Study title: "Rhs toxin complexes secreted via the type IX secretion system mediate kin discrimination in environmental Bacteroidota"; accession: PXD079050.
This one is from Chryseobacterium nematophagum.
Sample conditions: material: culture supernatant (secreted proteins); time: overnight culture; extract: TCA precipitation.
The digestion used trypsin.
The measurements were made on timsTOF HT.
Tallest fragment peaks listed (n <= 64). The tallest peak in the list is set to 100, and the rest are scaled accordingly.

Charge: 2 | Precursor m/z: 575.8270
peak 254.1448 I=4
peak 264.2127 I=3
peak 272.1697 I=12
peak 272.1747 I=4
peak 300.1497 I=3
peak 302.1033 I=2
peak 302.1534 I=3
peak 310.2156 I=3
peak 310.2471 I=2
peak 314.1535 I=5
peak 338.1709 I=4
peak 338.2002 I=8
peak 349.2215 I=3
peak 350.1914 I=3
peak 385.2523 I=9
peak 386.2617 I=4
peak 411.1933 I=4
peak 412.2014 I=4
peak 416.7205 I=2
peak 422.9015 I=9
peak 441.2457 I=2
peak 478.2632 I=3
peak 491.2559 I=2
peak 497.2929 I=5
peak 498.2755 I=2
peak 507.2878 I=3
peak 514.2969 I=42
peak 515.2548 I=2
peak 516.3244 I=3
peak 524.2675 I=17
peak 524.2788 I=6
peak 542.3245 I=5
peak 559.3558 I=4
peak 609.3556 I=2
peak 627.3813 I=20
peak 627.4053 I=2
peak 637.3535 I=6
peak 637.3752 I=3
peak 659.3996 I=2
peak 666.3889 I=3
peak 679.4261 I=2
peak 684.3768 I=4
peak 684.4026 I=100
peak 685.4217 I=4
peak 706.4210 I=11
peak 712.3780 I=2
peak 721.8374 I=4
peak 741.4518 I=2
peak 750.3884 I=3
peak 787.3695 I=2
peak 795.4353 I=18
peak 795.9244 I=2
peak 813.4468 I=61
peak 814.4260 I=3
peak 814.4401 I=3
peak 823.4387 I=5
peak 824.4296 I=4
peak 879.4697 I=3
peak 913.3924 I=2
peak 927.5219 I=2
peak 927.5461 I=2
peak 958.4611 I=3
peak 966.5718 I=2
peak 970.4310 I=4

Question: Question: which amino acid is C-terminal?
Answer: Arginine, written R.

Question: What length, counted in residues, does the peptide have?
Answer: A total of 10 residues.

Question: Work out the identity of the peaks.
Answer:
- 272.1697: y2
- 385.2523: y3
- 514.2969: y4
- 627.3813: y5
- 684.4026: y6
- 813.4468: y7
- 524.2675: b5
- 637.3535: b6
- 879.4697: b8
- 666.3889: y6-18
- 795.4353: y7-18
- 310.2156: a3
- 609.3556: a6

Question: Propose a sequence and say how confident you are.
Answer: [Gln->pyro-Glu]-QILEGIEIPR
Assignment confidence: very strong
Close rivals: -

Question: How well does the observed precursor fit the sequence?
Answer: The error is +0.1 ppm relative to the theoretical m/z of 575.8270.

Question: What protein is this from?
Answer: MoxR family ATPase (D1632_04220, A0A3M7LET3), residues 331 to 340; the same sequence is also encoded elsewhere (other genes: 1).